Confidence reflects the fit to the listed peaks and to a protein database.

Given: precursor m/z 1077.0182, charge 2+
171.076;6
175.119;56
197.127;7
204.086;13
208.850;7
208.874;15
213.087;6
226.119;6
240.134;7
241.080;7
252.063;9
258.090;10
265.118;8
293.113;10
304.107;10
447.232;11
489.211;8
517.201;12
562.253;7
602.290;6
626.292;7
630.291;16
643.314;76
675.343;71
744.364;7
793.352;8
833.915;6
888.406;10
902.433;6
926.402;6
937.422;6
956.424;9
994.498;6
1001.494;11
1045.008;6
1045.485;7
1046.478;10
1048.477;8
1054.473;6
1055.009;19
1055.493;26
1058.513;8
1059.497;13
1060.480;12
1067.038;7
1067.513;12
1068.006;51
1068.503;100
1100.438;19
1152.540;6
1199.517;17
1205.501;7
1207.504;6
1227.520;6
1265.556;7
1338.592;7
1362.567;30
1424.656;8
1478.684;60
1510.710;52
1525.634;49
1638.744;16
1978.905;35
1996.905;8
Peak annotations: 175.12: y(1)+, 562.25: y(5)+, 675.34: y(6)+, 937.42: y(8)+, 1152.54: y(11)+, 626.29: y(12)++, 1510.71: y(15)+, 1996.91: y(21)+, 643.31: b(7)+, 744.36: b(8)+, 902.43: b(10)+, 1001.49: b(11)+, 1058.51: b(12)+, 1478.68: b(16)+, 1978.91: b(21)+, 888.41: b(19)-NH3++, 1068.01: precursor-H2O++, 1068.50: precursor-NH3++
Peptide call: RGTGGVDTASVGGTFDISNADR (good)
Modified residues: none
Elemental formula: C87H141N29O35
Share of listed intensity explained: 53%
Bond coverage: 10 of 21
Stretches of unproven order: G2-D7, A9-S10, G13-T14, F15-D16, S18-D21

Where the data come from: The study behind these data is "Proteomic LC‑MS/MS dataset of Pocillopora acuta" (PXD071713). Origin (species): Pocillopora acuta. Experimental condition: material: whole larvae (pool of 10); time: stage 4 settler. The peptides come from proteins digested with trypsin. Spectra were acquired by HCD fragmentation; the instrument was Q Exactive HF.